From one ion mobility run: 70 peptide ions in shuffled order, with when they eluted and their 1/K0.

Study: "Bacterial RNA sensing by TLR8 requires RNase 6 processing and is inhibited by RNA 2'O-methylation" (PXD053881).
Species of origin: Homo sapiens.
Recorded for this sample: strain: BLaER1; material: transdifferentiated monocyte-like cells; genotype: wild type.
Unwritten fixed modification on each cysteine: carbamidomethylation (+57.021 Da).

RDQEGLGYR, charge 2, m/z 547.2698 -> 1/K0 0.864, RT 7.6 min
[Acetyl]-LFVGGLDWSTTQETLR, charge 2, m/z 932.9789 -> 1/K0 1.118, RT 90.2 min
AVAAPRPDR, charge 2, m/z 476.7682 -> 1/K0 0.812, RT 6.9 min
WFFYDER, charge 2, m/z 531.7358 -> 1/K0 0.865, RT 66.5 min
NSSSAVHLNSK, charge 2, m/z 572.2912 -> 1/K0 0.882, RT 6.2 min
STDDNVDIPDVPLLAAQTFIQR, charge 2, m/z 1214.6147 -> 1/K0 1.297, RT 91.2 min
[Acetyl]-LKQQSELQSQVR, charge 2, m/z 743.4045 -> 1/K0 1.004, RT 19.7 min
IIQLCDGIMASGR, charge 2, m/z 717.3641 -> 1/K0 0.985, RT 60.3 min
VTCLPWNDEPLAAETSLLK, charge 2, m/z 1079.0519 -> 1/K0 1.245, RT 85.0 min
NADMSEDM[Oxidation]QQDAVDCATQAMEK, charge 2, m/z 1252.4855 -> 1/K0 1.243, RT 51.6 min
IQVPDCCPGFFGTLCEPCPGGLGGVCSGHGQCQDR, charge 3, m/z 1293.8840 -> 1/K0 1.114, RT 76.7 min
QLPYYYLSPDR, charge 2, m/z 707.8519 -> 1/K0 0.970, RT 62.4 min
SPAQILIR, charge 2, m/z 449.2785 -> 1/K0 0.787, RT 38.2 min
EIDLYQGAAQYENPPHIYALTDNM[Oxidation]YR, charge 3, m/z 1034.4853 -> 1/K0 1.018, RT 75.3 min
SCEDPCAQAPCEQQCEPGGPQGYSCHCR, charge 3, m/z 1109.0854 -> 1/K0 1.006, RT 26.6 min
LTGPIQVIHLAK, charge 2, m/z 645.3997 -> 1/K0 0.987, RT 54.0 min
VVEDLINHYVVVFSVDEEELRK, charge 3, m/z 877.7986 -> 1/K0 1.085, RT 85.4 min
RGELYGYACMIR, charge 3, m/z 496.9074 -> 1/K0 0.805, RT 48.6 min
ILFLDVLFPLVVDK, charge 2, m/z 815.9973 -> 1/K0 1.101, RT 95.3 min
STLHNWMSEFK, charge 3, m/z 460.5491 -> 1/K0 0.744, RT 53.4 min
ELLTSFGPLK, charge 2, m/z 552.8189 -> 1/K0 0.876, RT 68.3 min
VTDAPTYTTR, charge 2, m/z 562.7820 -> 1/K0 0.883, RT 12.6 min
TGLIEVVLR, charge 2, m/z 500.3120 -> 1/K0 0.830, RT 69.0 min
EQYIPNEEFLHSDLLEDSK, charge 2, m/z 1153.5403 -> 1/K0 1.263, RT 72.6 min
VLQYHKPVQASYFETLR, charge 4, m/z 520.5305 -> 1/K0 0.836, RT 47.9 min
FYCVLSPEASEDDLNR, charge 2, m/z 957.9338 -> 1/K0 1.120, RT 63.0 min
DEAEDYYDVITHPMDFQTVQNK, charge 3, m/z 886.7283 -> 1/K0 0.959, RT 80.6 min
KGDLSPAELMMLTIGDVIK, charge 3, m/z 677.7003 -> 1/K0 0.879, RT 93.5 min
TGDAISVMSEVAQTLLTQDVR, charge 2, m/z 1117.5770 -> 1/K0 1.270, RT 95.2 min
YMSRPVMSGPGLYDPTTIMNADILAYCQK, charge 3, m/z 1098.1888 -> 1/K0 1.099, RT 84.9 min
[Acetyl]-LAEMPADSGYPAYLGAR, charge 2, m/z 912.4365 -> 1/K0 1.095, RT 71.3 min
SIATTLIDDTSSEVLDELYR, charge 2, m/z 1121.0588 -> 1/K0 1.229, RT 92.8 min
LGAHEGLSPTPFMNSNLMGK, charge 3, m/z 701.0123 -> 1/K0 0.860, RT 65.3 min
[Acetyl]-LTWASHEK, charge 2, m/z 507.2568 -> 1/K0 0.850, RT 19.9 min
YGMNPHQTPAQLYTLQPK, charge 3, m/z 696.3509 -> 1/K0 0.881, RT 50.5 min
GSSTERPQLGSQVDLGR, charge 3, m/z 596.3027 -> 1/K0 0.859, RT 29.7 min
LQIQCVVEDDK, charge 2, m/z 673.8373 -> 1/K0 0.954, RT 43.9 min
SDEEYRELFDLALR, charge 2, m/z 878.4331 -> 1/K0 1.107, RT 80.7 min
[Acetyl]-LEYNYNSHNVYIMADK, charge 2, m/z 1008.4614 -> 1/K0 1.152, RT 64.4 min
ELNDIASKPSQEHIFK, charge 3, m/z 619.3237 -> 1/K0 0.895, RT 35.0 min
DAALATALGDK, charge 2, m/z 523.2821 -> 1/K0 0.861, RT 37.0 min
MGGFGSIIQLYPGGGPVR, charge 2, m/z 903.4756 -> 1/K0 1.112, RT 82.7 min
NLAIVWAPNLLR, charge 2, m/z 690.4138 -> 1/K0 0.985, RT 84.8 min
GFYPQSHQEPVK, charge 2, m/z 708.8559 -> 1/K0 0.995, RT 16.6 min
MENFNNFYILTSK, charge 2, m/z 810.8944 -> 1/K0 1.052, RT 75.0 min
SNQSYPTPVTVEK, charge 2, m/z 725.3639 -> 1/K0 0.995, RT 29.7 min
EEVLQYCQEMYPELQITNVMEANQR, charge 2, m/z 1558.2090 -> 1/K0 1.459, RT 85.5 min
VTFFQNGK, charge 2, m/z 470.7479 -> 1/K0 0.799, RT 28.4 min
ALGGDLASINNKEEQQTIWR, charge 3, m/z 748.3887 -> 1/K0 0.935, RT 60.9 min
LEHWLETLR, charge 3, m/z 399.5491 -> 1/K0 0.763, RT 48.8 min
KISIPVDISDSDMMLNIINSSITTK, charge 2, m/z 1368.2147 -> 1/K0 1.406, RT 89.8 min
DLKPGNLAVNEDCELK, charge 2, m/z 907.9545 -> 1/K0 1.105, RT 45.5 min
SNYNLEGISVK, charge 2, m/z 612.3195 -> 1/K0 0.928, RT 43.9 min
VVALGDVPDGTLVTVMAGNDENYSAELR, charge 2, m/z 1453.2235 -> 1/K0 1.413, RT 85.8 min
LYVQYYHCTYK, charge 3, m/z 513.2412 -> 1/K0 0.779, RT 32.7 min
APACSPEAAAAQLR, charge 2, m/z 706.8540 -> 1/K0 0.981, RT 33.2 min
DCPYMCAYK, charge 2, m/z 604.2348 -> 1/K0 0.908, RT 30.8 min
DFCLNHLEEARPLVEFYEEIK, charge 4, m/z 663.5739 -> 1/K0 0.903, RT 86.2 min
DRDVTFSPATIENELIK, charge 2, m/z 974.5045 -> 1/K0 1.147, RT 78.7 min
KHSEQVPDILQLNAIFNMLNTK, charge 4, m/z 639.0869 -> 1/K0 0.823, RT 89.8 min
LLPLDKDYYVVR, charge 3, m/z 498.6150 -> 1/K0 0.797, RT 59.5 min
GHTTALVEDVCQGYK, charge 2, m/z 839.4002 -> 1/K0 1.056, RT 33.7 min
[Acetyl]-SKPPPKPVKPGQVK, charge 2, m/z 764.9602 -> 1/K0 1.012, RT 7.2 min
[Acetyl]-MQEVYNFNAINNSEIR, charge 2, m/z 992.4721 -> 1/K0 1.126, RT 74.2 min
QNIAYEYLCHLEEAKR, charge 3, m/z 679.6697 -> 1/K0 0.888, RT 65.8 min
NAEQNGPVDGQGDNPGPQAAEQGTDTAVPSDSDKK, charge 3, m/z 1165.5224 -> 1/K0 1.073, RT 29.7 min
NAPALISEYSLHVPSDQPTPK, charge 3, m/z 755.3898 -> 1/K0 0.908, RT 65.6 min
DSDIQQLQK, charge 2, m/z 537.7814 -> 1/K0 0.864, RT 16.4 min
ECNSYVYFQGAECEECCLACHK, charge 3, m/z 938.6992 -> 1/K0 0.984, RT 58.8 min
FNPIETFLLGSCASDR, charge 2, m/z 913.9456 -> 1/K0 1.128, RT 88.6 min